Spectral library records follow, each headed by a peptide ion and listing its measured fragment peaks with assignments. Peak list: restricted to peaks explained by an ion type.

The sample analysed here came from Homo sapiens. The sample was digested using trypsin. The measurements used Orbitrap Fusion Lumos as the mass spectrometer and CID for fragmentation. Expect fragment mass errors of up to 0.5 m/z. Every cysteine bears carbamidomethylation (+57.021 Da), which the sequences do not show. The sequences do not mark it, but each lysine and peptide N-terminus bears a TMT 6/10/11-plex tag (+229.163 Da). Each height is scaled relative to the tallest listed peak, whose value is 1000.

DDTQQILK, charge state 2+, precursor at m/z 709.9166
m/z 345.2 (I=261) [b1]
m/z 376.3 (I=550) [y1]
m/z 460.3 (I=969) [b2]
m/z 489.4 (I=648) [y2]
m/z 561.3 (I=163) [b3]
m/z 602.5 (I=355) [y3]
m/z 661.4 (I=68) [a4]
m/z 671.3 (I=44) [b4-H2O]
m/z 689.3 (I=320) [b4]
m/z 701.2 (I=710) [precursor-H2O++]
m/z 712.6 (I=29) [y4-H2O]
m/z 713.6 (I=54) [y4-NH3]
m/z 730.6 (I=215) [y4]
m/z 789.4 (I=84) [a5]
m/z 817.4 (I=559) [b5]
m/z 818.5 (I=48) [b5 13C]
m/z 841.6 (I=70) [y5-NH3]
m/z 858.6 (I=173) [y5]
m/z 902.6 (I=87) [a6]
m/z 930.6 (I=596) [b6]
m/z 931.5 (I=38) [b6 13C]
m/z 941.6 (I=29) [y6-H2O]
m/z 959.6 (I=1000) [y6]
m/z 960.7 (I=42) [y6 13C]
m/z 1043.6 (I=558) [b7]
m/z 1044.7 (I=29) [b7 13C]
m/z 1056.6 (I=54) [y7-H2O]
m/z 1074.6 (I=344) [y7]
Certainty: near certain, 99%